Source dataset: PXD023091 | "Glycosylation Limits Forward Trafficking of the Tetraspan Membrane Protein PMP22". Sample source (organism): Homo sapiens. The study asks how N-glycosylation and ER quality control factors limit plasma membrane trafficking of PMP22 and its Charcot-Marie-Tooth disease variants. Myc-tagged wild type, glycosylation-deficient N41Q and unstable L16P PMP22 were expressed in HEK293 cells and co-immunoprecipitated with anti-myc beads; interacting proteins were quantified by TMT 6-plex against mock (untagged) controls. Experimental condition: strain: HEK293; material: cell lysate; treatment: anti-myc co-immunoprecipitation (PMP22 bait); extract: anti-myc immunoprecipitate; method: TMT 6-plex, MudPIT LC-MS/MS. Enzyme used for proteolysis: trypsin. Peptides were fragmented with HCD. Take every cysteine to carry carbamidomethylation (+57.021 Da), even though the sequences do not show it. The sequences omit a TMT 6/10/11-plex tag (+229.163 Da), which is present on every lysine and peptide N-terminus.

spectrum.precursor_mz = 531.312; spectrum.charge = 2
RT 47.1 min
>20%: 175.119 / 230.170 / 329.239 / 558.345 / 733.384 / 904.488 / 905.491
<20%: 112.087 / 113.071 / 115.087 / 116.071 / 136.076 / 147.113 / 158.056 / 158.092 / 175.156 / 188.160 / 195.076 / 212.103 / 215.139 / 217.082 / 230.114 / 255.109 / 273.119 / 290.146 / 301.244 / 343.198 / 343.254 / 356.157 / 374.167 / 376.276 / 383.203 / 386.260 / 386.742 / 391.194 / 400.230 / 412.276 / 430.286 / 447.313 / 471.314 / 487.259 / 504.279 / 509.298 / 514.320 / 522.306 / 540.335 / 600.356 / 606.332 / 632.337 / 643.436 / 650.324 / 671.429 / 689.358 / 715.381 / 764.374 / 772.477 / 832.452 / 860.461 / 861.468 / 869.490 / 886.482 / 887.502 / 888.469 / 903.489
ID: VTQLTDR (high)
Chemical formula: C42[13C]4H81N12[15N]O15 | Monoisotopic mass: 1060.6080 Da | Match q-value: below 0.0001 | Neutral mass: 1060.609 Da
Explained peaks:
mz,ion
112.09,imm R-NH3
158.09,y1-NH3
175.12,y1
212.10,int TQ-H2O
215.14,int LT
217.08,int TD
230.11,int TQ
230.17,whole tag
273.12,y2-NH3
290.15,y2
301.24,a1
329.24,b1
343.20,int TQL
374.17,y3-NH3
391.19,y3
412.28,b2-H2O
430.29,b2
504.28,y4
522.31,p-H2O(2+)
540.34,b3-H2O
558.35,b3
632.34,y5
643.44,a4
671.43,b4
733.38,y6
772.48,b5
869.49,b6-H2O
887.50,b6